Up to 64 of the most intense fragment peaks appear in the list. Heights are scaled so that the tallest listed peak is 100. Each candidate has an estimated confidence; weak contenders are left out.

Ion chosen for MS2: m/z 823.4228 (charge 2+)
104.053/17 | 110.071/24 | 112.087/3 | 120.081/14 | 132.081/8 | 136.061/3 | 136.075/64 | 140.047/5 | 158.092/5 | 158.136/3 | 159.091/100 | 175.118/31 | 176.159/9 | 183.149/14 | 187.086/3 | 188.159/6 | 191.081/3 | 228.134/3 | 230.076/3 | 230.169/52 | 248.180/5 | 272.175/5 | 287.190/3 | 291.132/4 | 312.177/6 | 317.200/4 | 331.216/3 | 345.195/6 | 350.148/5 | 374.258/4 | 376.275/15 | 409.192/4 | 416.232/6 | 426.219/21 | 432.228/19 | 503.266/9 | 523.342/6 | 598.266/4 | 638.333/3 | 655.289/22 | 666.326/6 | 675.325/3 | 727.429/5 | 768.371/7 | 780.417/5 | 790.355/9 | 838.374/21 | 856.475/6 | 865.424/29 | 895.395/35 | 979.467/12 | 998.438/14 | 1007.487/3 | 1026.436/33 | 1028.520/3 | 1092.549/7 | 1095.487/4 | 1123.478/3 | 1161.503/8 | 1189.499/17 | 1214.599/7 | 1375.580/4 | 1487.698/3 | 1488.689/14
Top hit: [TMT6plex]-SDWGDEGFFK[TMT6plex]
Reliability: 0.85
Theoretical neutral mass: 1644.8190 Da | Precursor mass error: +7.3 ppm | Share of listed intensity explained: 32% | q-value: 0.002 | Residues whose order the peaks leave open: G7-F8
Identified fragments: F immonium at 120.081, W immonium at 159.091, tag ion at 230.169, b1 at 317.200, y1 at 376.275, b2 at 432.228, y2 at 523.342, b4 at 675.325, y4 at 727.429, b5 at 790.355, y5 at 856.475, y7 at 1028.520, a8 at 1095.487, b8 at 1123.478, y8 at 1214.599

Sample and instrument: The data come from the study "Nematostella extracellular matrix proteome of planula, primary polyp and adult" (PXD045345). Sample from Nematostella vectensis. Experimental condition: material: decellularized mesoglea (extracellular matrix). The protease used was trypsin. For these measurements the instrument was Q Exactive.